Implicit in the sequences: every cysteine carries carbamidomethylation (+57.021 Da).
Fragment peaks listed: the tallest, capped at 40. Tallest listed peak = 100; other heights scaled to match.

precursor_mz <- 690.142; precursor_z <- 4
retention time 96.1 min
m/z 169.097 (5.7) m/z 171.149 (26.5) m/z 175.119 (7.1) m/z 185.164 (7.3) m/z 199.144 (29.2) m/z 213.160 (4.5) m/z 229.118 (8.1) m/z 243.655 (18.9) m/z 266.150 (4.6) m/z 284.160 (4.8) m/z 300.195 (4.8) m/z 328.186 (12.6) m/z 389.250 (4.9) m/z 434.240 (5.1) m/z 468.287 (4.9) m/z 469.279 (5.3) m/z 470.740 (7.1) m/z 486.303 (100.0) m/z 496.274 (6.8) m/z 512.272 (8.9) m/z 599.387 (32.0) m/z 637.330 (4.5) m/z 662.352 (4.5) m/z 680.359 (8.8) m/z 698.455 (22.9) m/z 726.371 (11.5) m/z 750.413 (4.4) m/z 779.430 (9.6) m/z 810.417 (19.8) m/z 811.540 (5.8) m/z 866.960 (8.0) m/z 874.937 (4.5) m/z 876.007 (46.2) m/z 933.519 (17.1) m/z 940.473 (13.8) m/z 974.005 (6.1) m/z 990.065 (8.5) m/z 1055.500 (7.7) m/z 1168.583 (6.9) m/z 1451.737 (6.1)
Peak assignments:
y4: 486.303
y15++: 876.007
y5: 599.387
b2: 199.144
a2: 171.149
y6: 698.455
y4++: 243.655
y16++: 933.519
b3: 328.186
b8: 779.430
internal PSVID: 512.272
b7: 680.359
y17++: 990.065
internal VE: 229.118
internal VI-CO: 185.164
y1: 175.119
b5: 496.274
b18++: 974.005
y7: 811.540
internal PA: 169.097
y4-NH3: 469.279
y4-H2O: 468.287
y3: 389.250
y5++: 300.195
internal PSV: 284.160
internal PAP: 266.150
b7-H2O: 662.352
internal VI: 213.160
Rank 1: VVEPAPSVIDPTLRDELDIVIPTIR (confidence 99%)
Modifications: none
Cleavages seen: 13 of 24
Protein match: UDP-arabinopyranose mutase (AXG93_3217s1290, A0A176VXK0)
Residues: 6-30
Precursor neutral mass: 2756.539 Da
Order not shown by the fragments: P4-A5, P6-S7, P11-D18, T23-I24

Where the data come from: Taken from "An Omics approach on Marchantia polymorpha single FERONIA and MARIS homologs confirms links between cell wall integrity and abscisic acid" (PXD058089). Biological source: Marchantia polymorpha. Sample conditions: run type: fraction series; material: thallus with rhizoids; pooled conditions: Tak-1, Tak-2, Mpfer-1, Mpmri-1; extract: strong cation exchange fractionation; fraction: SCX fraction 8. Digested with trypsin. Note that the data were acquired on Q Exactive Plus with HCD fragmentation.